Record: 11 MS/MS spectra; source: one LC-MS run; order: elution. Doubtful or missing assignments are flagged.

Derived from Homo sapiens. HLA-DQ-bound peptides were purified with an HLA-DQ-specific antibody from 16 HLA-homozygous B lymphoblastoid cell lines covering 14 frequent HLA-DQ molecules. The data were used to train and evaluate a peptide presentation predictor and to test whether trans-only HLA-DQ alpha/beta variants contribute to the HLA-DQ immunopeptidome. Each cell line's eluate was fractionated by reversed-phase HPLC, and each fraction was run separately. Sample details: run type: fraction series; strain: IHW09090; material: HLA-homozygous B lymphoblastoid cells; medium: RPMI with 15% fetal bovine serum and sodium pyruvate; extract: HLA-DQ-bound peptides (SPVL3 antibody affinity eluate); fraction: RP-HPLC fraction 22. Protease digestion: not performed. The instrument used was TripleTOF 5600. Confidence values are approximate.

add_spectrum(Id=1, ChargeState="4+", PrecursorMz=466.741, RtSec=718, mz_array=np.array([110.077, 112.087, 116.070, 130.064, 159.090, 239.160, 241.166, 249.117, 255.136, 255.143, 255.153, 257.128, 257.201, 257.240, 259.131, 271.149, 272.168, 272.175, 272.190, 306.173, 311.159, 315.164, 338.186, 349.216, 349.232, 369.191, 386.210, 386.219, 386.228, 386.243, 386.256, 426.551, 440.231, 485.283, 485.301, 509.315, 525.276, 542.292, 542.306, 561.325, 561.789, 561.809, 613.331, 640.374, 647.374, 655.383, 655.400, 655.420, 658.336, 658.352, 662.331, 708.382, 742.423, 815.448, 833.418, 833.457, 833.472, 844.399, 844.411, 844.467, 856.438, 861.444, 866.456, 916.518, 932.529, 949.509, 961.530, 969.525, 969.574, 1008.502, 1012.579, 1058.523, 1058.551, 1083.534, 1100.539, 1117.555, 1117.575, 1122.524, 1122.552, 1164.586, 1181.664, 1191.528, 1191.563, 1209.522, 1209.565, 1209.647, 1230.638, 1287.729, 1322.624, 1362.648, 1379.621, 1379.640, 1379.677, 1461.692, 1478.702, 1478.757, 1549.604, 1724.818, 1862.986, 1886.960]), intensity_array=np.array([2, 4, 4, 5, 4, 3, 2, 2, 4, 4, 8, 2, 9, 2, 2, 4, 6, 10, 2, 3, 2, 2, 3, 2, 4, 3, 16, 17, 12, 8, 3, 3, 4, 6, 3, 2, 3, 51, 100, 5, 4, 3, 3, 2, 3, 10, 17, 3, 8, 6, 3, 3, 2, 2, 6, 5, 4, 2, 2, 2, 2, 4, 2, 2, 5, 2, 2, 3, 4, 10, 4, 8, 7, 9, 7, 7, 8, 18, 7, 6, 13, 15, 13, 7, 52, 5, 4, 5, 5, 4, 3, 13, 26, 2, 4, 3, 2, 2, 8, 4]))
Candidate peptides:
  RTFRNWM[Oxidation]NSLGVNPR: 0.99
Chemical formula: C80H126N28O22S
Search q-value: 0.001
Stretches of unproven order: R1-R4, P14-R15
Annotation: y5 (542.306), b9 (1209.565), b11 (1379.677), b8 (1122.524), y3 (386.219), b9-H2O (1191.563), y2 (272.175), b7 (1008.502), y6 (655.383), b5-NH3 (658.336), y4 (485.283), a6 (833.457), b4 (561.325), b10 (1322.624), y2-NH3 (255.143), b11-NH3 (1362.648), immonium R-NH3 (112.087), b6 (861.444), immonium W (159.090), y3-NH3 (369.191), b12 (1478.757), y5-NH3 (525.276), b5++ (338.186), b6-NH3 (844.411), y7 (742.423), b12-NH3 (1461.692)

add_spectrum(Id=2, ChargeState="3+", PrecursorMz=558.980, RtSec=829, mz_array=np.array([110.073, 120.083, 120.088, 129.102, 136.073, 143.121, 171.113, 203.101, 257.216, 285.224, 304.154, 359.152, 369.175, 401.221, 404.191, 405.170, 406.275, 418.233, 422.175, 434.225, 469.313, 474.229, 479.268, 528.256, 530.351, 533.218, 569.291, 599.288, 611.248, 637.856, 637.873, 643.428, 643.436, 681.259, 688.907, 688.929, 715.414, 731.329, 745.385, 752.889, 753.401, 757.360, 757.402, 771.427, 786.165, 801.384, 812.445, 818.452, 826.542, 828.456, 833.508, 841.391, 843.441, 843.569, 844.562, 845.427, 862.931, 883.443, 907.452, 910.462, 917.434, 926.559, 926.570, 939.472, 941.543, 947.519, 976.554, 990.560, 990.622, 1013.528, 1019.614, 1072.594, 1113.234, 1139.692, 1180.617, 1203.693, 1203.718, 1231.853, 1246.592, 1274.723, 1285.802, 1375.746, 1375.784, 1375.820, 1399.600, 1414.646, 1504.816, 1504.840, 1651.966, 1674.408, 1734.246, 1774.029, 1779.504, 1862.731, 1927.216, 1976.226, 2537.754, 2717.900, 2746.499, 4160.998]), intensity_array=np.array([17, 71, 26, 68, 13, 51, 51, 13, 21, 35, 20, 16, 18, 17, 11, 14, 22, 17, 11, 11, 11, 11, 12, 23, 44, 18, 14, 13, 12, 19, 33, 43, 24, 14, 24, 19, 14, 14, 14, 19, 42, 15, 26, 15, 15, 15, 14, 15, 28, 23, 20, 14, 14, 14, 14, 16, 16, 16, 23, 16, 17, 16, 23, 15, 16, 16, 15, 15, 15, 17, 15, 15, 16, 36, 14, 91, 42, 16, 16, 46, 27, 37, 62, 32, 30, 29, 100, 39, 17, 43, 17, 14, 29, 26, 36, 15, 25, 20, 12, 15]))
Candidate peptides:
  GIETAGGVM[Oxidation]TVLIKRN: 0.90
Chemical formula: C71H127N21O23S
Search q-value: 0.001
Stretches of unproven order: G1-I2, G6-V8, M9-V11, I13-N16
Annotation: y14 (1504.816), y11 (1203.693), y13 (1375.784), b2 (171.113), y12 (1274.723), y4 (530.351), y5 (643.428), y11-CH4SO (1139.692), y12++ (637.873), y8 (990.560)

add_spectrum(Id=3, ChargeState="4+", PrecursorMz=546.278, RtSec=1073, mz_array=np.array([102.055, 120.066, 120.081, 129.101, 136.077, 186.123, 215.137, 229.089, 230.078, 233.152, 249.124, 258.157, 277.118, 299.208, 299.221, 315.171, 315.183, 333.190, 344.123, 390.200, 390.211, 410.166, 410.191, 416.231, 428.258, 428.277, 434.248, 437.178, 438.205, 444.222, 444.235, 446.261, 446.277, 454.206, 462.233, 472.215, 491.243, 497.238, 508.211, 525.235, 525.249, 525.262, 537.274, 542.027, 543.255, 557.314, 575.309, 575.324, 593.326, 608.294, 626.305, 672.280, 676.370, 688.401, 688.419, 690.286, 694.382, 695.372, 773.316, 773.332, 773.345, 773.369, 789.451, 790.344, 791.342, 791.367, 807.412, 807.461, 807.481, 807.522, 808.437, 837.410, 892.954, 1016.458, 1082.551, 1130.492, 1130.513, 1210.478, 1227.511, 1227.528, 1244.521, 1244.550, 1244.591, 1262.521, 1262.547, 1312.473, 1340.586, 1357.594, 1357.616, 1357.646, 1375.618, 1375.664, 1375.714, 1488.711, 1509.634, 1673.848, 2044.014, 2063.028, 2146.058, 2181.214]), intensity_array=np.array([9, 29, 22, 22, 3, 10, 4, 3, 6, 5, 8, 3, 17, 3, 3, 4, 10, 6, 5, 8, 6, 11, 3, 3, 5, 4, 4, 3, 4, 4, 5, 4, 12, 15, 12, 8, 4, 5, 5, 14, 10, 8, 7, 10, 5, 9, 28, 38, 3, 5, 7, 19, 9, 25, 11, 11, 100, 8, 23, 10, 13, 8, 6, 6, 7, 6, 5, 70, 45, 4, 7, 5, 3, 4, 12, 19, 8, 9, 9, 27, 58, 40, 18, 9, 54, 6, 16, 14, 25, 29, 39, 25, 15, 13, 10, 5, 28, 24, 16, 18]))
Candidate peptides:
  EGERAM[Oxidation]TKDNNLLGKFELT: 0.99
Chemical formula: C92H152N26O33S
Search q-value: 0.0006
Stretches of unproven order: E1-R4, K8-N11, F16-E17
Annotation: y6 (694.382), y7 (807.461), b11-H2O (1244.521), b11 (1262.547), b12 (1375.618), y1 (120.066), b12-H2O (1357.616), b18 (2063.028), immonium F (120.081), b6-H2O (672.280), b10-H2O (1130.492), internal-FE (277.118), b4-H2O (454.206), b5-H2O (525.235), b13 (1488.711), internal-LGKF (446.277), internal-GKFE (462.233), b6 (690.286), internal-GK (186.123), b7-H2O (773.332), prec-NH3++++ (542.027), a1 (102.055), y6-H2O (676.370), internal-FE-CO (249.124), b4 (472.215), b14++ (773.369), b7 (791.342), internal-DN (230.078), internal-GKF (333.190), y7-H2O (789.451), b5 (543.255), b15 (1673.848), internal-DNN (344.123), b15++ (837.410), y2 (233.152), y2-H2O (215.137), b9-H2O (1016.458), y4-H2O (491.243), a4 (444.222), internal-LGK (299.208)

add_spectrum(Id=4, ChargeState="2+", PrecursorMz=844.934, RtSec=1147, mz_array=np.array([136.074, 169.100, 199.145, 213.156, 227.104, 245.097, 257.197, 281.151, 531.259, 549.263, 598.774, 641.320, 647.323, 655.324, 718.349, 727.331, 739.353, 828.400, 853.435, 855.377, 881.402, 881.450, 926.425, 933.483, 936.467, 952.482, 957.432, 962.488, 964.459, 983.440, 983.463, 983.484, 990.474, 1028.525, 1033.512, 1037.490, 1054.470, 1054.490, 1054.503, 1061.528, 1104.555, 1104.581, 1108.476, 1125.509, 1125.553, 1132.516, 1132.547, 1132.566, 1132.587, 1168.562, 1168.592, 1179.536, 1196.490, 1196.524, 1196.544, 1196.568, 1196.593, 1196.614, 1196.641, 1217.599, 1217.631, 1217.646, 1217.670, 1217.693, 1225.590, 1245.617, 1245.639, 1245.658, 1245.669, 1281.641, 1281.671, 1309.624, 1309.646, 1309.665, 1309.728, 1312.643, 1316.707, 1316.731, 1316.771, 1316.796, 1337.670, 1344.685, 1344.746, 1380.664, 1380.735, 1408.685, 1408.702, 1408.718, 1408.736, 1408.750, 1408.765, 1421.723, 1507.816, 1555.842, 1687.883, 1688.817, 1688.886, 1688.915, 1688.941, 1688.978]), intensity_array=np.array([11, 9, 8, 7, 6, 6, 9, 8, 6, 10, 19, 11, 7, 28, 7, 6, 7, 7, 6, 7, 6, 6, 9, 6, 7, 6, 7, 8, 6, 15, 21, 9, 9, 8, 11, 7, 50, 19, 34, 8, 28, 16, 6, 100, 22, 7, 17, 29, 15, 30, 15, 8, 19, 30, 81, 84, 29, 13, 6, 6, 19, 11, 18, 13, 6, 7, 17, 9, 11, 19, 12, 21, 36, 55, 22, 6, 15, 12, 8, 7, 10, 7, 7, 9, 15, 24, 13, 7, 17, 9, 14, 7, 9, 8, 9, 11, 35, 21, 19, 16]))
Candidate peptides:
  APM[Oxidation]YYRGAQAAIVVY: 0.99
Chemical formula: C78H117N19O21S
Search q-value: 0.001
Stretches of unproven order: A1-P2, M3-G7, V14-Y15
Annotation: b10 (1125.509), b11 (1196.544), b9 (1054.470), b12 (1309.646), a11 (1168.562), b12++ (655.324), a12 (1281.641), b11++ (598.774), b12-CH4SO (1245.639), b11-CH4SO (1132.547), b13 (1408.702), immonium Y (136.074), b9-CH4SO (990.474), b2 (169.100), b8 (926.425), y2 (281.151), b11-NH3 (1179.536), b7 (855.377), b10-NH3 (1108.476)

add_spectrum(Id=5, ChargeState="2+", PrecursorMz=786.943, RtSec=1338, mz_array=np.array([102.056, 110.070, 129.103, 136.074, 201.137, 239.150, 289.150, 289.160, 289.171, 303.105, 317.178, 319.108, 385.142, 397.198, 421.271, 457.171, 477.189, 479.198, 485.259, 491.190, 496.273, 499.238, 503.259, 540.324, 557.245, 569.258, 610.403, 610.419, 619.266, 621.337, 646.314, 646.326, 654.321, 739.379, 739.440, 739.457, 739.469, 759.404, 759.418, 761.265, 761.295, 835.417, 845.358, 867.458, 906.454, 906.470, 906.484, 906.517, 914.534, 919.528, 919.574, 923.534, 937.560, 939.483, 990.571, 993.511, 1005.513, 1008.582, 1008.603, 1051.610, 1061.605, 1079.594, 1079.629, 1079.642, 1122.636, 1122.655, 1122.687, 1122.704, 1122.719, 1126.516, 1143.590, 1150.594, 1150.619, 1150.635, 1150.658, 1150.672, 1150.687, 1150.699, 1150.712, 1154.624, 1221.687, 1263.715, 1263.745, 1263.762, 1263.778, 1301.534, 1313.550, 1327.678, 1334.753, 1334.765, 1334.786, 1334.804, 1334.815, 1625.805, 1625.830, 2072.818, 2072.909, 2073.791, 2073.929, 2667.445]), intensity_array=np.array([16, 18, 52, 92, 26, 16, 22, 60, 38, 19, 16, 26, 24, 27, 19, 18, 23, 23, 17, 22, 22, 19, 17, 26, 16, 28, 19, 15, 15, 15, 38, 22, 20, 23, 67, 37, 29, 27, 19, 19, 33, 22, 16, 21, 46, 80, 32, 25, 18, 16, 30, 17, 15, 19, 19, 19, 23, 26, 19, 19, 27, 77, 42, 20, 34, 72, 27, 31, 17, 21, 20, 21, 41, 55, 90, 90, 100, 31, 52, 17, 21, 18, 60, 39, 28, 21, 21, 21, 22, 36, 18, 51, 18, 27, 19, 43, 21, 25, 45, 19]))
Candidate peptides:
  LRIINEPTAAAIAYG: 0.99
Chemical formula: C71H117N19O21
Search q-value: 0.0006
Stretches of unproven order: L1-N5, P7-T8, Y14-G15
Annotation: immonium Y (136.074), b11 (1150.658), b6 (739.440), b12 (1263.745), b10 (1079.629), b10-H2O (1061.605), b9 (1008.582), b10++ (540.324), b9-NH3++ (496.273), b9-H2O (990.571), b5 (610.403), b13 (1334.786), b8-H2O (919.528), immonium E (102.056), b8 (937.560)

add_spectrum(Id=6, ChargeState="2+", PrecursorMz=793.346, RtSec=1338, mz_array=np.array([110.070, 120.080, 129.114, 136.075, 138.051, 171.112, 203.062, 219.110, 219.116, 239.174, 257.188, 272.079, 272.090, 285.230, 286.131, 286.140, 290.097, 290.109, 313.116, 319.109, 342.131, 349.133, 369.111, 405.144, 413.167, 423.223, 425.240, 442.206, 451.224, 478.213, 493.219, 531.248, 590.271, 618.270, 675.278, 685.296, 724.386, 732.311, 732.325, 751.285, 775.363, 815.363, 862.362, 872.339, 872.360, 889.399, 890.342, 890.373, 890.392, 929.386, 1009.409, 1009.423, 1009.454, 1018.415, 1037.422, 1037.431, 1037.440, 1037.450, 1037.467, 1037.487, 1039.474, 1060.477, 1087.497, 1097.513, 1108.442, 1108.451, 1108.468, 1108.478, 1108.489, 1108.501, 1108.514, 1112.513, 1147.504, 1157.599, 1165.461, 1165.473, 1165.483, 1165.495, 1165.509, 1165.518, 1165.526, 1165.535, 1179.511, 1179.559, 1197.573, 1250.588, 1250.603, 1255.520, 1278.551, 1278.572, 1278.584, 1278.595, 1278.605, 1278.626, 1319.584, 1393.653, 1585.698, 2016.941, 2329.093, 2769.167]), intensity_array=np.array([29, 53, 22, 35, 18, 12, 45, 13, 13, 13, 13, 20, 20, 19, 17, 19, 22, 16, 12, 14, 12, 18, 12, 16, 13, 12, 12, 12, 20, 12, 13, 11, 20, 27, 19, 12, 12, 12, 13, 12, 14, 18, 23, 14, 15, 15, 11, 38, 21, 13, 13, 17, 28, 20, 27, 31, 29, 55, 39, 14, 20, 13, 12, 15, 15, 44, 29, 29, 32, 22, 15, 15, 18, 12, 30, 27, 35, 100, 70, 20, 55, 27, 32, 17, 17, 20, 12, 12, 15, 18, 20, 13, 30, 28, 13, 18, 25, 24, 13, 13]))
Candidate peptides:
  FAMMHGGTGFAGIDSS: 0.90
Chemical formula: C68H100N18O22S2
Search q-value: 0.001
Stretches of unproven order: F1-A2, M3-G6, G7-G9, D14-S16
Annotation: b12 (1165.495), immonium F (120.080), b9 (890.373), b10 (1037.431), b11 (1108.468), immonium H (110.070), a9 (862.362), y3-H2O (290.097), b6 (675.278), b13 (1278.572), b9-H2O (872.360), b2 (219.110), y5 (478.213), y12-H2O (1087.497), y6-H2O (531.248)

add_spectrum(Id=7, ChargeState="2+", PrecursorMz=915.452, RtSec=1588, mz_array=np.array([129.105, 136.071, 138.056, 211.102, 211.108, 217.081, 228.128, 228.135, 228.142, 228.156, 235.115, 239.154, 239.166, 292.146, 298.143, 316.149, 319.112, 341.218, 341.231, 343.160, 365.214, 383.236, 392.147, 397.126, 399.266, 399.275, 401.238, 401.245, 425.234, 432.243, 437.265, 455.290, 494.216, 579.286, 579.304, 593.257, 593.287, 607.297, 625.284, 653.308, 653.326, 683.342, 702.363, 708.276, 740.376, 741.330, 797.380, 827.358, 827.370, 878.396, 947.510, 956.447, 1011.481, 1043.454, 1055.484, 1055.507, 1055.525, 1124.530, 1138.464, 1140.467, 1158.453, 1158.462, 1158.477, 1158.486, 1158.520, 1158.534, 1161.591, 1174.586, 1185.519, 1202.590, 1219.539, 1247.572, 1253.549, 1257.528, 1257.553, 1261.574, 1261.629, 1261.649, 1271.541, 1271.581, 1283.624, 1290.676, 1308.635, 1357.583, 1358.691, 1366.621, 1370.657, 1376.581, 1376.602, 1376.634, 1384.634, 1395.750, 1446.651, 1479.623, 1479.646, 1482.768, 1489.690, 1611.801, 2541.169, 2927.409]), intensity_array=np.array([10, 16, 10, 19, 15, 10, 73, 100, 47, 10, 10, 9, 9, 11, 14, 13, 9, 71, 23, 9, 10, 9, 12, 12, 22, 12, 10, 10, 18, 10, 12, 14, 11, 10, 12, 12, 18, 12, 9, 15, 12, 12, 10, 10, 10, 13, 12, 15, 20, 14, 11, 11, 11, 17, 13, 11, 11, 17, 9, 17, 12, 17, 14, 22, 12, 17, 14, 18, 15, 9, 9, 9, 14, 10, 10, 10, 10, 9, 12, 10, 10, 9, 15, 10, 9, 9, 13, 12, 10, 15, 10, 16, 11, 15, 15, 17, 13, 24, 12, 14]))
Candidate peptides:
  INLIDSPGHVDFSSEVT: 0.90
Chemical formula: C80H124N20O29
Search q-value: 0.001
Stretches of unproven order: I1-N2, S6-H9, V10-D11, F12-T17
Annotation: b2 (228.135), b3 (341.218), b2-NH3 (211.108), b11 (1161.591), y14 (1489.690), b15-H2O++ (797.380), b9 (947.510), y13 (1376.602), y12 (1261.574)

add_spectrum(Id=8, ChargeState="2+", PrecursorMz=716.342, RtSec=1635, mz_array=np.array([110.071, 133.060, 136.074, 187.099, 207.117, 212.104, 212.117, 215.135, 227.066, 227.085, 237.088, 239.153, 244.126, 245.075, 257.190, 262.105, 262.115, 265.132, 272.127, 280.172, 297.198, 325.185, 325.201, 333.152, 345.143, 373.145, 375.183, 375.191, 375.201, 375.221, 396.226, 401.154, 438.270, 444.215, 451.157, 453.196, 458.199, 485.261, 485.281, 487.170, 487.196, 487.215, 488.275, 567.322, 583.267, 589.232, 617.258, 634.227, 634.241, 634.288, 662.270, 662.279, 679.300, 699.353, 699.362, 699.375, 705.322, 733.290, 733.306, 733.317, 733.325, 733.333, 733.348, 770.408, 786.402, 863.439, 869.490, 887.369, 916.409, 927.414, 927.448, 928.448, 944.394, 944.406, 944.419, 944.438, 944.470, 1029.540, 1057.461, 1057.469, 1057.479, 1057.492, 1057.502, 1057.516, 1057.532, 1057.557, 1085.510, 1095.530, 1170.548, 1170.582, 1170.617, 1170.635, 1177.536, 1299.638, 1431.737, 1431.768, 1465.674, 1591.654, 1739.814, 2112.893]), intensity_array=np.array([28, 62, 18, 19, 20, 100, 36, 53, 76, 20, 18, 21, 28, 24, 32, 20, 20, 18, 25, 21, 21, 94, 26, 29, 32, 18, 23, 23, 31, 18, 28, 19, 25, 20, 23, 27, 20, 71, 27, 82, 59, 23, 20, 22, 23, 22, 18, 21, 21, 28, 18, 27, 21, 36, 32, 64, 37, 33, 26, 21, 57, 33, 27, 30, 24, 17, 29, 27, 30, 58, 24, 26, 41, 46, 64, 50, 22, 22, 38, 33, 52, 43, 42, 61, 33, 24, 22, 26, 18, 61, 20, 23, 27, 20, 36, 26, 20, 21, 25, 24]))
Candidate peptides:
  VGDEGGFAPNILEN: 0.99
Chemical formula: C62H94N16O23
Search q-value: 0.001
Stretches of unproven order: V1-D3, E4-F7, P9-N10
Annotation: y1 (133.060), b12 (1170.582), b10 (944.406), b11 (1057.492), a8 (705.322), y6 (699.362), y7 (770.408), a3 (244.126), a7 (634.288), b7 (662.279), b3 (272.127), y2-NH3 (245.075), y3 (375.191), b8 (733.317), b13 (1299.638), y2 (262.105), y4 (488.275)

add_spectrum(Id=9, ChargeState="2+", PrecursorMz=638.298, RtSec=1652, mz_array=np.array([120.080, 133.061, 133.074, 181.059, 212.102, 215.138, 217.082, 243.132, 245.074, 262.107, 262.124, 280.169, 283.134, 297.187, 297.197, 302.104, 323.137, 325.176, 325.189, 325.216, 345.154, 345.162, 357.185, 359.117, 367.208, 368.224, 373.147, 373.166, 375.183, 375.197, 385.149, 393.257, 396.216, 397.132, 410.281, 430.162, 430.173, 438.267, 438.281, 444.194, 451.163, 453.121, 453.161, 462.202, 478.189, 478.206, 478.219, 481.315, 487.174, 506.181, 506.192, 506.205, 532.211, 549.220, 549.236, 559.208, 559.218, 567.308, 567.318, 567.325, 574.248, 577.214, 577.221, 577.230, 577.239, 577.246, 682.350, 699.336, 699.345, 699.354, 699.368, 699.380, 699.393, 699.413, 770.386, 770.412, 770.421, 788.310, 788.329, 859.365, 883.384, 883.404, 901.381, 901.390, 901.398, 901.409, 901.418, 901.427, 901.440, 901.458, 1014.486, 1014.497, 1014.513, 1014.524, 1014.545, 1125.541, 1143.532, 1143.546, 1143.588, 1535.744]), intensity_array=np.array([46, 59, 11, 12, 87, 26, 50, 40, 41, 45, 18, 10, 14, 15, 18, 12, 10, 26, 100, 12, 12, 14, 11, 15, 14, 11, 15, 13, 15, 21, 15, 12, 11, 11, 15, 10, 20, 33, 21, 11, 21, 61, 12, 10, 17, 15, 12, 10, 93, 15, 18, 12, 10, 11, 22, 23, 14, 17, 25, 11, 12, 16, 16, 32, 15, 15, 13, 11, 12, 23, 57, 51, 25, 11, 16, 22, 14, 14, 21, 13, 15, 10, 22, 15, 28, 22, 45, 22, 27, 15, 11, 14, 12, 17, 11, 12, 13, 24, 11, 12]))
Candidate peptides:
  DEGGFAPNILEN: 0.99
Chemical formula: C55H82N14O21
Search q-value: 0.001
Stretches of unproven order: D1-E2, P7-N8
Annotation: internal-PNI (325.189), y1 (133.061), y6 (699.368), a2 (217.082), immonium F (120.080), y2 (262.107), b2 (245.074), internal-PNILE (567.318), y7 (770.412), b9 (901.409), b8 (788.329), b5 (506.192), b6 (577.221), y3 (375.183), b4 (359.117), b6-H2O (559.218), y6-NH3 (682.350), b11 (1143.532), b11-H2O (1125.541), b3 (302.104), b10 (1014.486), b9-H2O (883.404)

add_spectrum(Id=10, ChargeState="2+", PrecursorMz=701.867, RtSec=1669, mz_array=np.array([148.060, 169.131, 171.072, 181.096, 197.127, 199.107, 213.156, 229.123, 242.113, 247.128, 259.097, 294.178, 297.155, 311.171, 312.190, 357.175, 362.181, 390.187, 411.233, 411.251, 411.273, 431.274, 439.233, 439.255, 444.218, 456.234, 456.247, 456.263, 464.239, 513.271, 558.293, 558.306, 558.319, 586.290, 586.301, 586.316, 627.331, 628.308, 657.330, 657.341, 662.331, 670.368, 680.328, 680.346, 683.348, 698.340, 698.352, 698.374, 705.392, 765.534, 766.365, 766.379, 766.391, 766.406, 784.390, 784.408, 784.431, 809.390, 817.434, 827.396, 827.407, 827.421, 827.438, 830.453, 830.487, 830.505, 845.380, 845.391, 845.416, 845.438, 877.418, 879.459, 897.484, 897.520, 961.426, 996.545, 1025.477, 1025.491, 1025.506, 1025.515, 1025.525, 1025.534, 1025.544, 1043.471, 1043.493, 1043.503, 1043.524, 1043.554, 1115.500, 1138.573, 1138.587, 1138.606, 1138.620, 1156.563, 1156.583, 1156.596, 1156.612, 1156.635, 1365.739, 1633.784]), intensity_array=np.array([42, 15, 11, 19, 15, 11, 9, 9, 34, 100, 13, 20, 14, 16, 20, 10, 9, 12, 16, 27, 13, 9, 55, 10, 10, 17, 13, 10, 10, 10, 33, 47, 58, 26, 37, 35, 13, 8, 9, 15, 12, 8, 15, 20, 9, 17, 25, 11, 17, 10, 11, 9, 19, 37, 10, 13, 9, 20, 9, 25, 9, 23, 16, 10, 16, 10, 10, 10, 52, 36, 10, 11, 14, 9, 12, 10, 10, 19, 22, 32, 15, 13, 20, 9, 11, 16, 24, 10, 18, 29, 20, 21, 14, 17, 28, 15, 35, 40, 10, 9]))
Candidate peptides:
  STAPVGGGAFPTIVE: 0.99
Chemical formula: C63H99N15O21
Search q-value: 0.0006
Stretches of unproven order: S1-P4, G7-A9, P11-T12
Annotation: y2 (247.128), y5 (558.319), internal-PVGGGA (439.233), b10 (845.416), y1 (148.060), b3-H2O (242.113), b9 (698.352), b12 (1043.524), b12-H2O (1025.506), b13-H2O (1138.587), y6 (705.392), internal-PVGG (311.171), b13 (1156.596), b9-H2O (680.328), b5 (456.247), b6 (513.271), b4 (357.175), b10-H2O (827.407)

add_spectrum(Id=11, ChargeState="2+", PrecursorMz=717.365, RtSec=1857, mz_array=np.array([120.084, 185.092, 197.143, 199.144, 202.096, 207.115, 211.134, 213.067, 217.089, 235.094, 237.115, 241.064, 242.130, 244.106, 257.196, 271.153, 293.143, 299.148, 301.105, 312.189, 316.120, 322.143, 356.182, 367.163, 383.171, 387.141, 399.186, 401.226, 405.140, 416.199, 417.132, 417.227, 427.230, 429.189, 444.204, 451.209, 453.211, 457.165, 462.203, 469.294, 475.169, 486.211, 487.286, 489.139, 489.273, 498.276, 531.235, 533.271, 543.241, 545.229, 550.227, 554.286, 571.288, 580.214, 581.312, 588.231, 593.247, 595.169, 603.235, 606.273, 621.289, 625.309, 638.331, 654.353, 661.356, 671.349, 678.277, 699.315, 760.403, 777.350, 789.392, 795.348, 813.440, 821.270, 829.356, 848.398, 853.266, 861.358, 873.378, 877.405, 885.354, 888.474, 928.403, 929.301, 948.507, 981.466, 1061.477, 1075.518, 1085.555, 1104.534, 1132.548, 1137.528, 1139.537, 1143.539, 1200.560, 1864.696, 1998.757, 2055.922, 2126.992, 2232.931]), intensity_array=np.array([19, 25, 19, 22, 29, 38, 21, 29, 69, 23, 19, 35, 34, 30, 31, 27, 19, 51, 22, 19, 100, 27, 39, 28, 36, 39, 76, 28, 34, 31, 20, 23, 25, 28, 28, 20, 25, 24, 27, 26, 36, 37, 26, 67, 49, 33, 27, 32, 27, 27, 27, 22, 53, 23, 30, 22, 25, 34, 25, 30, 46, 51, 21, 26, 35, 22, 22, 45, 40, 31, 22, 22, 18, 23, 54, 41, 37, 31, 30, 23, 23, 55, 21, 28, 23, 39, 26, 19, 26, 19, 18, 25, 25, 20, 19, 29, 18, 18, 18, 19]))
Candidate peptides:
  DEAVAYGAAVQAGVL: 0.75
  other: 0.25
Annotation: b3 (316.120), b5 (486.211), b8 (777.350), y5 (487.286), y10 (948.507), b11 (1075.518)